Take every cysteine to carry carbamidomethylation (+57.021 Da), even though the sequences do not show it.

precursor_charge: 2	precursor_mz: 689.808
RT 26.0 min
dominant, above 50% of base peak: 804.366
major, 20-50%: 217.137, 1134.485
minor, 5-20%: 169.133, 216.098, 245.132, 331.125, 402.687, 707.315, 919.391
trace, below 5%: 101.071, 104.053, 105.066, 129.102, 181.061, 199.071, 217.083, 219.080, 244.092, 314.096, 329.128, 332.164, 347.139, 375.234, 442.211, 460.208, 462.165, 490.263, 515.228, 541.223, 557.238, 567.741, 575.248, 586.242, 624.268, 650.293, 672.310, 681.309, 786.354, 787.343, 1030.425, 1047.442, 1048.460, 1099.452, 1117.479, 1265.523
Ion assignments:
375.23: y3+ +RSI
490.26: y4+ +D
650.29: y5+ +C
707.32: y6+ +G
804.37: y7+ +P
402.69: y7++
919.39: y8+ +D
460.21: y8++
1047.44: y9+ +Q
1134.49: y10+ +S
567.74: y10++
1265.52: y11+ +M
245.13: b2+ +IM
332.16: b3+ +S
575.25: b5+ +QD
672.31: b6+ +P
624.27: b11++
786.35: y7-H2O+
787.34: y7-NH3+
1030.43: y9-NH3+
515.23: y9-H2O++
442.21: b4-H2O+
557.24: b5-H2O+
217.14: a2+
216.10: internal SQ
219.08: internal MS
244.09: internal QD
329.13: internal MSQ-H2O
331.13: internal SQD
347.14: internal MSQ
462.17: internal MSQD
586.24: internal PGCDR
101.07: Imm-Q
104.05: Imm-M
Top candidate: IMSQDPGCDRSI (prob. 99%)
Modified residues: only the fixed ones
Chemical formula: C54H91N17O21S2
Explained intensity: 88%
Precursor neutral mass: 1377.601 Da
Residues the ladder does not order: R10-S11

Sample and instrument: Fragmentation was carried out by HCD. Origin: chemical peptide synthesis.